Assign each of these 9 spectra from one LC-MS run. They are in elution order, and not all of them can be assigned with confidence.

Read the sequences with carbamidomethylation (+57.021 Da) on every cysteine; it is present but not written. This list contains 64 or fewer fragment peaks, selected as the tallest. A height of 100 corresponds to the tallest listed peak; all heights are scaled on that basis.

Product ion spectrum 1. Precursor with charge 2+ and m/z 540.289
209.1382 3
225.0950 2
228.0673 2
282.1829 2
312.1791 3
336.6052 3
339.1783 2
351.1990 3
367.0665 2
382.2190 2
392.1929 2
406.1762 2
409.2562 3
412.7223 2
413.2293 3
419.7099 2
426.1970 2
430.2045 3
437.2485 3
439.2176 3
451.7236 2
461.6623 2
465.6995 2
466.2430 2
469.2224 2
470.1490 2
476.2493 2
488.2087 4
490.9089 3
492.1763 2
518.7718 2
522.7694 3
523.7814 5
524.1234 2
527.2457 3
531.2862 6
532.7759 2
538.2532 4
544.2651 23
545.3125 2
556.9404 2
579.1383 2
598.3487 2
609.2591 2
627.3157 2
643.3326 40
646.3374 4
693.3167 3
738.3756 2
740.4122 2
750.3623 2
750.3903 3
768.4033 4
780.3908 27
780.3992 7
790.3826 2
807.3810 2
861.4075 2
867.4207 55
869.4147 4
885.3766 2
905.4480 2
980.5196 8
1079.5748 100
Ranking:
- VLSHVMTHR (confidence 0.99)
Molecular formula: C46H78N16O12S; Peptide ends: one end was not made by the enzyme
What each peak is: 312.1791: y2 +HR, 413.2293: y3 +T, 544.2651: y4 +M, 643.3326: y5 +V, 780.3908: y6 +H, 867.4207: y7 +S, 980.5196: y8 +L, 437.2485: b4, 768.4033: b7 +VMT, 527.2457: y4-NH3, 282.1829: b3-H2O, 750.3903: b7-H2O, 409.2562: a4, 740.4122: a7, 531.2862: prec-H2O²⁺, 1079.5748: prec, 469.2224: HVMT internal

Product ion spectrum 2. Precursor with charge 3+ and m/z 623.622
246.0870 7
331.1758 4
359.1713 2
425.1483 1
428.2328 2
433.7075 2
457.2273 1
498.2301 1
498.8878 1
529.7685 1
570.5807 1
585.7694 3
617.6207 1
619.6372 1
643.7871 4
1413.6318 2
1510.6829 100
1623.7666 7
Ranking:
- GGMLPQDDTAPGQ(deam)RPGDR (confidence 0.50)
What each peak is: 585.7694: y11²⁺, 1413.6318: y13 +QD, 1510.6829: y14 +P, 1623.7666: y15 +L, 246.0870: b3 +GGM, 359.1713: b4 +L, 433.7075: y8-NH3²⁺, 331.1758: a4, 617.6207: prec-H2O³⁺

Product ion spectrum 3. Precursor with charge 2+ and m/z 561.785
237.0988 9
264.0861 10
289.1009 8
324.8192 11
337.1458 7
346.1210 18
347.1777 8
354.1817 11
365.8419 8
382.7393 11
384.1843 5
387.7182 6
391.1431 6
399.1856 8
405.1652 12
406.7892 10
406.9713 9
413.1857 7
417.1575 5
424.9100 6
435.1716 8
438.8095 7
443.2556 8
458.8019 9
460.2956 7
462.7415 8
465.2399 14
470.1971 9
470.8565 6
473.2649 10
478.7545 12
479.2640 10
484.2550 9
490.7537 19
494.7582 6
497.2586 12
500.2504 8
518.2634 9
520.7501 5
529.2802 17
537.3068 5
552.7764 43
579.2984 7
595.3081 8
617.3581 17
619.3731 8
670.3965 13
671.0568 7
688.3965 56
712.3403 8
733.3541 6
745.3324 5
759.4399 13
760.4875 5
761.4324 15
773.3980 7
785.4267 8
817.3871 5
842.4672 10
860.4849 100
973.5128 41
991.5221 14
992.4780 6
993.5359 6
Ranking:
- MMTAAGTVAAAK (confidence 0.90)
Molecular formula: C46H83N13O15S2; Peptide ends: one end was not made by the enzyme
What each peak is: 617.3581: y7, 688.3965: y8 +A, 759.4399: y9 +A, 860.4849: y10 +T, 991.5221: y11 +M, 435.1716: b4, 842.4672: y10-H2O, 973.5128: y11-H2O, 346.1210: b3-H2O, 417.1575: b4-H2O, 745.3324: b8-H2O, 552.7764: prec-H2O²⁺

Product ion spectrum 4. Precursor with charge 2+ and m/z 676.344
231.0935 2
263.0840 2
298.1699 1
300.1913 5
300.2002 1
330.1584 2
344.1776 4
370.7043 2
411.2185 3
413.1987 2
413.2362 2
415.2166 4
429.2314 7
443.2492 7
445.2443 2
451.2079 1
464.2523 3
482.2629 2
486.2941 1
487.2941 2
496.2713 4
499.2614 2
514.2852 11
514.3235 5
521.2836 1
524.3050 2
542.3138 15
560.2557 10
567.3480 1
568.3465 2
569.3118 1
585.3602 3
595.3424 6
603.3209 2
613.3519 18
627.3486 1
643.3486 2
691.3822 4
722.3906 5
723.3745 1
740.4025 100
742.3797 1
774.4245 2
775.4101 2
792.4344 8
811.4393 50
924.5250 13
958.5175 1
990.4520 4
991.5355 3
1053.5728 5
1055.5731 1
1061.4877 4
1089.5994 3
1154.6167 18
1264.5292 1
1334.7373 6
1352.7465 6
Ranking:
- LNHVGVATPSIDE (confidence 0.85)
Molecular formula: C58H94N16O21; Peptide ends: one end was not made by the enzyme
What each peak is: 263.0840: y2 +DE, 560.2557: y5 +PSI, 464.2523: b4, 521.2836: b5 +G, 691.3822: b7 +VA, 792.4344: b8 +T, 445.2443: b9²⁺ +P, 1089.5994: b11 +SI, 603.3209: b6-NH3, 774.4245: b8-H2O, 775.4101: b8-NH3, 958.5175: b10-H2O

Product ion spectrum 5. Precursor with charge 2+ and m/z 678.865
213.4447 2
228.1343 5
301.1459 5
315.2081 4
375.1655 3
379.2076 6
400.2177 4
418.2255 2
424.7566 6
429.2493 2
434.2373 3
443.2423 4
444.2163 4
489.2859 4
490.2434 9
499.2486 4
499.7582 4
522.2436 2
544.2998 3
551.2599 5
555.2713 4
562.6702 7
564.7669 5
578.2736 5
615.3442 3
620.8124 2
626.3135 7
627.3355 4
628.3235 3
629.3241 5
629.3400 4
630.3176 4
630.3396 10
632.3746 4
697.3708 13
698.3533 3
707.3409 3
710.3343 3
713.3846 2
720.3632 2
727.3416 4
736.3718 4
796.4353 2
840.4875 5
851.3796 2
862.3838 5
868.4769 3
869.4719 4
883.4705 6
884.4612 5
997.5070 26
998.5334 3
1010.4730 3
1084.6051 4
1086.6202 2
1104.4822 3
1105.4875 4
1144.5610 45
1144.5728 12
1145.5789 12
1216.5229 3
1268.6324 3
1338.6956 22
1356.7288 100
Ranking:
- VLFNSVAHAVGDK (confidence 0.99)
Molecular formula: C61H97N17O18; Peptide ends: one end was not made by the enzyme
What each peak is: 418.2255: y4, 626.3135: y6 +HA, 697.3708: y7 +A, 796.4353: y8 +V, 883.4705: y9 +S, 997.5070: y10 +N, 499.2486: y10²⁺, 1144.5728: y11 +F, 629.3400: y12²⁺ +L, 868.4769: b8, 301.1459: y3-H2O, 400.2177: y4-H2O, 490.2434: y10-H2O²⁺, 620.8124: y12-NH3²⁺, 713.3846: b7-H2O, 1356.7288: prec, 228.1343: AVG internal, 379.2076: VAHA internal, 1145.5789: y11 isotope

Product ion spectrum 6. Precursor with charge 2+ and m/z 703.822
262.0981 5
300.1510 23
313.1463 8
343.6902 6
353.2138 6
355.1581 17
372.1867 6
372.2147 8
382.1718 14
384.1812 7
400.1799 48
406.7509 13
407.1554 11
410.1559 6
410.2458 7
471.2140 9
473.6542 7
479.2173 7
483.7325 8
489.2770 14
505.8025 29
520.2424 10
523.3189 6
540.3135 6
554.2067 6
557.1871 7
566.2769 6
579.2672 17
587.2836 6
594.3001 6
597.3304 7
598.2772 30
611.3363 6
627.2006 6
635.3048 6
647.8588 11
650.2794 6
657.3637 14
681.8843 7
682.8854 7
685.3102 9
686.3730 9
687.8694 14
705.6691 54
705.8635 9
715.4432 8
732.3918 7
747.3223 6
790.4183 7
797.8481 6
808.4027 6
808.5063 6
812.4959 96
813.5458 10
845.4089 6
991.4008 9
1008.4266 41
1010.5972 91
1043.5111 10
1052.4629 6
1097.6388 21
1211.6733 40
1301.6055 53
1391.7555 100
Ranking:
- ADLVPNTAAYENE (confidence 0.55)
What each peak is: 262.0981: y2 +NE, 554.2067: y4 +YE, 1008.4266: y9, 300.1510: b3 +ADL, 991.4008: y9-NH3

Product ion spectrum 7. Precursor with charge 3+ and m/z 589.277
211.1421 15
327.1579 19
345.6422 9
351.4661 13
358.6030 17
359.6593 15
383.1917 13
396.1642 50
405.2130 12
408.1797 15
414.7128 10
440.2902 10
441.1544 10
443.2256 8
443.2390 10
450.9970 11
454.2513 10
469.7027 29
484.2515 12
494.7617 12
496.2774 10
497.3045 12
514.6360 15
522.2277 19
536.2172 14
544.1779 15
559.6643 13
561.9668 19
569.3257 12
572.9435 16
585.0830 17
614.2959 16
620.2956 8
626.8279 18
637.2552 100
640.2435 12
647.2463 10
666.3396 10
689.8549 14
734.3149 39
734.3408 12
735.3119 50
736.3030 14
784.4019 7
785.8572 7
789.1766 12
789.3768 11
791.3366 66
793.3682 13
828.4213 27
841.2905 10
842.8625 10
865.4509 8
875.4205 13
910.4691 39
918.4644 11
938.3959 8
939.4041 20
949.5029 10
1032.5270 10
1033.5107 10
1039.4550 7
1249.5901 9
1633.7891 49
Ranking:
- MGAQ(deam)KPLTFGPDEMSR (confidence 0.95)
Molecular formula: C75H120N20O25S2
What each peak is: 522.2277: y4, 637.2552: y5 +D, 734.3149: y6 +P, 791.3366: y7 +G, 396.1642: y7²⁺, 938.3959: y8 +F, 469.7027: y8²⁺, 1039.4550: y9 +T, 1249.5901: y11 +PL, 789.3768: y14²⁺ +AQ(deam)K, 614.2959: b6, 828.4213: b8 +LT, 414.7128: b8²⁺, 1032.5270: b10 +FG

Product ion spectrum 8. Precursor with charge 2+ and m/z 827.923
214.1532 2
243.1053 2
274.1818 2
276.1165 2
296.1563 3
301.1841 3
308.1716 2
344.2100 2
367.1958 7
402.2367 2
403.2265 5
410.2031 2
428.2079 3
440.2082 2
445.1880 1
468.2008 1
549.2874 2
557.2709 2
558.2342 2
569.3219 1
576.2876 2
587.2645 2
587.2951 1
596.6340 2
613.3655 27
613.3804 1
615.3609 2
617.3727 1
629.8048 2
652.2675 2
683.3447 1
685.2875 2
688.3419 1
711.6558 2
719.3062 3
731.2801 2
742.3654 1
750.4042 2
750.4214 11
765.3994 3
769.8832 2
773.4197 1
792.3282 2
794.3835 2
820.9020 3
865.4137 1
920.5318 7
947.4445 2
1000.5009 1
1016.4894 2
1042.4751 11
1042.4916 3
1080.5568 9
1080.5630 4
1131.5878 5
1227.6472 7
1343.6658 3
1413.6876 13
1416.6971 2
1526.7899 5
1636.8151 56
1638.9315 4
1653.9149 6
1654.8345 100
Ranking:
- QIADFCGLHPLEVR (confidence 0.99)
Molecular formula: C73H115N21O21S; Peptide ends: one end was not made by the enzyme
What each peak is: 403.2265: y3 +EVR, 613.3655: y5 +PL, 750.4214: y6 +H, 920.5318: y8 +GL, 1080.5630: y9 +C, 1227.6472: y10 +F, 1413.6876: y12 +AD, 1526.7899: y13 +I, 428.2079: b4, 792.3282: b7 +FCG, 1042.4751: b9 +LH, 296.1563: b3-NH3, 410.2031: b4-H2O, 557.2709: b5-H2O, 214.1532: a2, 1654.8345: prec, 308.1716: GLH internal, 468.2008: CGLH internal

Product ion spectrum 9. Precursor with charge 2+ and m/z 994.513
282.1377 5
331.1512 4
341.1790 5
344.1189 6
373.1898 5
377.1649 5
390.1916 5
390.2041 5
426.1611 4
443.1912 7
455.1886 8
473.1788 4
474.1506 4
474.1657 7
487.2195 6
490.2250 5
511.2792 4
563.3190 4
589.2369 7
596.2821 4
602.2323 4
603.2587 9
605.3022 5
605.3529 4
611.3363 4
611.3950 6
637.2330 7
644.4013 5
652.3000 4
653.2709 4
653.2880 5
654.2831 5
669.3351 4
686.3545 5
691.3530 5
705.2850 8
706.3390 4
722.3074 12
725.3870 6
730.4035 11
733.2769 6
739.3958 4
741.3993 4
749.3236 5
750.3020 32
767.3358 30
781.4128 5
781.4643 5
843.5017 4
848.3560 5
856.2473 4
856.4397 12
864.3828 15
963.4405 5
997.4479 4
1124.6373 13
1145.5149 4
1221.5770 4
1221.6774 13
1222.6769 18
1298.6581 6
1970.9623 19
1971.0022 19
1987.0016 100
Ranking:
- IYFDNNPPPSILQVDGAK (confidence 0.90)
Molecular formula: C91H138N22O28; Peptide ends: one end was not made by the enzyme
What each peak is: 390.2041: y4, 730.4035: y7 +LQV, 843.5017: y8 +I, 1124.6373: y11 +PPS, 1221.6774: y12 +P, 611.3363: y12²⁺, 725.3870: y14²⁺ +NN, 856.4397: y16²⁺ +FD, 653.2880: b5, 767.3358: b6 +N, 864.3828: b7 +P, 1145.5149: b10 +PPS, 749.3236: b6-H2O, 750.3020: b6-NH3, 344.1189: DNN internal, 426.1611: YFD internal, 1222.6769: y12 isotope

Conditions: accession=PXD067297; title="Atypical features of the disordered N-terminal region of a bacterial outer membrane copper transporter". The analysed material came from Caulobacter vibrioides NA1000. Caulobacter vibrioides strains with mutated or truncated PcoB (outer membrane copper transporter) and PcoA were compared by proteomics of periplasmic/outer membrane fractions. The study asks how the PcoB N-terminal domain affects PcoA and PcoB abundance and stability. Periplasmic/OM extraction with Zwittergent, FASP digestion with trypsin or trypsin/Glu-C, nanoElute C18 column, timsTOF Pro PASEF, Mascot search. Conditions of this sample: strain: NA1000; medium: PYE. The digestion used trypsin. Instrument = timsTOF Pro.